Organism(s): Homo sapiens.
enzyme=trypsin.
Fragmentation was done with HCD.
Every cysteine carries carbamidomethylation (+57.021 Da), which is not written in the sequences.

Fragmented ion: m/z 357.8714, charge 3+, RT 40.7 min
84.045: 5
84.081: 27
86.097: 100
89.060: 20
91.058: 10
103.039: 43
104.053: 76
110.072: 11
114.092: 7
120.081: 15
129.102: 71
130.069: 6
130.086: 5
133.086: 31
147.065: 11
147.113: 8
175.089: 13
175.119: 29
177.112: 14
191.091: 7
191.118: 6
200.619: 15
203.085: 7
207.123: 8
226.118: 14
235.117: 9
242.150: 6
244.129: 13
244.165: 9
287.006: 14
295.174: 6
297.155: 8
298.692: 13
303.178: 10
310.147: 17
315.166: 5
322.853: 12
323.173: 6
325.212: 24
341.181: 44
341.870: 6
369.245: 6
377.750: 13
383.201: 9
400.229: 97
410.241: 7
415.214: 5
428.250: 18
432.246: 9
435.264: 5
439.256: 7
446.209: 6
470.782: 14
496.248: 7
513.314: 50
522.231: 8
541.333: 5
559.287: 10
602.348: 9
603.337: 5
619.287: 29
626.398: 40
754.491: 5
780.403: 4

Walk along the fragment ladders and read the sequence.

With a charge of 3+, the precursor at m/z 357.8714 amounts to 1070.592 Da as a neutral molecule.

Take water plus a proton (19.018) as the start and read the y series from the C-terminus:
y1 175.119: +156.101 = R
y2 303.178: +128.059 = Q
y3 400.229: +97.051 = P
y4 513.314: +113.085 = L/I
y5 626.398: +113.084 = L/I
y6 754.491: +128.093 = K
MH+ minus the last y ion: 317.11 = maybe M + W; order not shown

b ions, from the N-terminus, starting at a proton (1.007):
b2 203.085: +202.078 = maybe A + M, or D + S, or T + T; order not shown
b4 446.209: +243.124 = maybe D + K, or R + S; order not shown
b5 559.287: +113.078 = L/I

Joining the ladders at b 203.085 and y 754.491: 115.03 = D

Partial sequence: [202.078 Da]DKLLPQR. L = Leu or Ile.

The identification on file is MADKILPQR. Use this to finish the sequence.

MA weighs 202.078, for the gap of 202.078.
The whole peptide comes to 1070.591 Da, against 1070.592 measured.

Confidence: high, 99%
Fragment matches:
84.045	immonium Q-NH3
84.081	immonium K-NH3
86.097	immonium L/I
104.053	immonium M
175.089	a2
175.119	y1
200.619	y3^2
203.085	b2
226.118	int(PQ)
244.129	int(DK)
303.178	y2
315.166	int(ADK)
377.750	y6^2
383.201	y3-NH3
400.229	y3
428.250	int(ADKI)
435.264	y7^2
446.209	b4
470.782	y8^2
513.314	y4
559.287	b5
626.398	y5
754.491	y6